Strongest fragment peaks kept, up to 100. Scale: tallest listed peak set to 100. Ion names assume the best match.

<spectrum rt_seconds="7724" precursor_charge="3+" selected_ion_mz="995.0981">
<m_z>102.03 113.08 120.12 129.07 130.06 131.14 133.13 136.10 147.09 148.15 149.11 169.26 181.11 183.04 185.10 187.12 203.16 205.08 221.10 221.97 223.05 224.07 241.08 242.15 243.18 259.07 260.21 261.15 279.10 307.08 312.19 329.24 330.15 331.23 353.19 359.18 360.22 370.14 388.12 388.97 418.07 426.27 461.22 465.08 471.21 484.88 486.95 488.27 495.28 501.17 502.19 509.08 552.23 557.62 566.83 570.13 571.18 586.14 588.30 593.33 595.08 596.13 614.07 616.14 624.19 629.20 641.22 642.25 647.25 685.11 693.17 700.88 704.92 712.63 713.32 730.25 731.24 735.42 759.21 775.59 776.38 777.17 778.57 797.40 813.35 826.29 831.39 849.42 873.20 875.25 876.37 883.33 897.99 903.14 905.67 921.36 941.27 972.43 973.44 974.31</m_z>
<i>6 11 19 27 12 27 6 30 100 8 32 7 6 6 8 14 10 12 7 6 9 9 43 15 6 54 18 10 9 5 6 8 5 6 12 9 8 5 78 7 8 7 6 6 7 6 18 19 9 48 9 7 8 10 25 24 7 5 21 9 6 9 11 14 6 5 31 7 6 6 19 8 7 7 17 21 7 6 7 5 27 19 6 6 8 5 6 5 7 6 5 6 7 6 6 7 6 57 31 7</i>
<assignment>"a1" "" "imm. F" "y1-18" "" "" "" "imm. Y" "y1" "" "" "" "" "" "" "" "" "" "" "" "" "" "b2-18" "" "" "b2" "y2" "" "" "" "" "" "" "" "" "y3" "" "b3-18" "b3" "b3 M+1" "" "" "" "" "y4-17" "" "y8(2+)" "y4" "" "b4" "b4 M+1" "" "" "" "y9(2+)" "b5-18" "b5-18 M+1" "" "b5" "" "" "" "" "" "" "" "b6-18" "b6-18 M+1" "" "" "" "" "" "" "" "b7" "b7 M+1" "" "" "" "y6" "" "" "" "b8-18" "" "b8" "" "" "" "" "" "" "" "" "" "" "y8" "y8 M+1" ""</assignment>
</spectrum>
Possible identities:
1) [Acetyl]-SEELSAATSYTEDDFYC[Carbamidomethyl]PVC[Carbamidomethyl]QEVLK, confident, 99%
Mods: acetylation on the N-terminus, carbamidomethylation on C17 and carbamidomethylation on C20
Elemental formula: C128H191N29O49S2
Calculated monoisotopic mass: 2982.2787 Da
Bonds covered: 13 of 24
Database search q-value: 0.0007
Protein's organism: Mus musculus
Neutral mass: 2982.272 Da

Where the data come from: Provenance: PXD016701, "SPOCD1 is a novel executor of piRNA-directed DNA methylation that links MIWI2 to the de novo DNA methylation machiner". The sample comes from Mus musculus. The sample: material: foetal testis; time: embryonic day 16.5; genotype: wild type; treatment: benzonase; extract: anti-HA immunoprecipitation. Proteins were digested with trypsin. The peptide ions were fragmented by HCD; the mass spectrometer was Orbitrap Fusion Lumos. Fragments were measured at unit resolution, so match them within 0.5 m/z.